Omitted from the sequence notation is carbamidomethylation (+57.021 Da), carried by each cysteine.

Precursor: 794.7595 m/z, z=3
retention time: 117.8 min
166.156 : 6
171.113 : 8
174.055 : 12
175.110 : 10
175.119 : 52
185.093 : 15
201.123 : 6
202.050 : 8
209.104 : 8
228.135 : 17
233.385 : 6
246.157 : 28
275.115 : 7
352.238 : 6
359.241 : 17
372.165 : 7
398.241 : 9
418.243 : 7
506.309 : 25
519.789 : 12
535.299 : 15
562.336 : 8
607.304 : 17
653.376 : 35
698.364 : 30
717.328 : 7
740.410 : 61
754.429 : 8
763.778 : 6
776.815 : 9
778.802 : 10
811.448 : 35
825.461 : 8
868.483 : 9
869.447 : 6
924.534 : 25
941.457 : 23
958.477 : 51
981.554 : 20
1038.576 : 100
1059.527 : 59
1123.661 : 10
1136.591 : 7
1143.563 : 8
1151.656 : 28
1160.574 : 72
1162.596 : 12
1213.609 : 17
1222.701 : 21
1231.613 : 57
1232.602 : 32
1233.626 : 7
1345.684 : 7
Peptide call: AVGVAHYLLGGIATTW[+31.9898]SFFLAR
Certainty: 90%
PTMs: dioxidation on W16
Mass error: +1.5 ppm
Backbone bonds with an ion: 19 of 21
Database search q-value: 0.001
Protein: Photosystem I P700 chlorophyll a apoprotein A1 (psaA, P12154)
Taxon: Chlamydomonas reinhardtii
Neutral mass: 2381.257 Da
Residues the ladder does not order: A1-V2, V4-A5
Identified fragments: 175.119 y(1), 246.157 y(2), 359.241 y(3), 506.309 y(4), 653.376 y(5), 740.410 y(6), 958.477 y(7), 1059.527 y(8), 1160.574 y(9), 1231.613 y(10), 171.113 b(2), 228.135 b(3), 398.241 b(5), 535.299 b(6), 698.364 b(7), 811.448 b(8), 924.534 b(9), 981.554 b(10), 1038.576 b(11), 519.789 b(11) 2+, 1151.656 b(12), 1222.701 b(13), 941.457 y(7)-NH3, 1213.609 y(10)-H2O, 607.304 y(10)-H2O 2+, 1123.661 a(12), 209.104 int. AH, 372.165 int. AHY

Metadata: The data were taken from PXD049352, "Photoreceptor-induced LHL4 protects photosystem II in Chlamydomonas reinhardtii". Taxon: Chlamydomonas reinhardtii. The peptides result from digestion with trypsin. Source instrument: Orbitrap Exploris 480.